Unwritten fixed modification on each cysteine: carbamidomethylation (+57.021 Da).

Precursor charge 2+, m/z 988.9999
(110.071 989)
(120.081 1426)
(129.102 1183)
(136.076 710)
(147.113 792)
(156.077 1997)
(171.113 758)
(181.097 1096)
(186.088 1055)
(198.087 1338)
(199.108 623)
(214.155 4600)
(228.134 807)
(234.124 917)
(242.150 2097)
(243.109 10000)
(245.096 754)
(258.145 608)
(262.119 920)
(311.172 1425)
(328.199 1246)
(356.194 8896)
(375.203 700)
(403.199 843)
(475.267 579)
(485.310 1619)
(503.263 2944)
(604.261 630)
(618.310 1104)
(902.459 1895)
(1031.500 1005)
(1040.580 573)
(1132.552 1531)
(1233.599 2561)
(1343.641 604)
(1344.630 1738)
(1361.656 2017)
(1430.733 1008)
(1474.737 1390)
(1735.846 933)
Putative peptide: no confident match
Neutral mass: 1975.985 Da

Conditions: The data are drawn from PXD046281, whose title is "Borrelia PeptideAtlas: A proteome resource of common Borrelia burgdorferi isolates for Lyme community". The sample under study is from Borreliella burgdorferi. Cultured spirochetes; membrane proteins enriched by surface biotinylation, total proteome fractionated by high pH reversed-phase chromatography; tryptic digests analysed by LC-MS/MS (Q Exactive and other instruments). Recorded for this sample: run type: fraction series; strain: B31-5A4; extract: total proteome, high pH reversed-phase fractionation; fraction: fraction 11.